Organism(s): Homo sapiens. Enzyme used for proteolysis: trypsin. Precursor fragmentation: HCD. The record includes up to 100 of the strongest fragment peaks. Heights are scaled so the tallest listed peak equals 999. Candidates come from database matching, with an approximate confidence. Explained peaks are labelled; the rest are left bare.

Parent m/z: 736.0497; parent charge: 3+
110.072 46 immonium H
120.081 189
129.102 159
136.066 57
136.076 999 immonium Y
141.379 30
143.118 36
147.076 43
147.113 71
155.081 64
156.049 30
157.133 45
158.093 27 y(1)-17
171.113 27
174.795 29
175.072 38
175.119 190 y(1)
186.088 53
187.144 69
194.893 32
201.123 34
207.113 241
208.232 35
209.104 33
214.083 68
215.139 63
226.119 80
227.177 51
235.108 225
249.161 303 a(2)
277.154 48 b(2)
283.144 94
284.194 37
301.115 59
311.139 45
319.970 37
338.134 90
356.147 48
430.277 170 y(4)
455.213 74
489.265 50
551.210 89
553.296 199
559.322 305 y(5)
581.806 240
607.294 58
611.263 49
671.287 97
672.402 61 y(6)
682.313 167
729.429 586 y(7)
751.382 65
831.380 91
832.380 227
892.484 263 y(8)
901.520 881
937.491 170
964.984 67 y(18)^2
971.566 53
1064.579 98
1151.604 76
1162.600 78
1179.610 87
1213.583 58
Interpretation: LYSNDIHAIANTYGIEAALR with an M+1 precursor
ID confidence: 60%
Close rivals: LYSNDIHAIAN(deam)TYGIEAALR, 25%
Protein: DNA-directed RNA polymerase I subunit RPA1 (POLR1A, O95602); Measured neutral mass: 2205.127 Da (M+1 peak)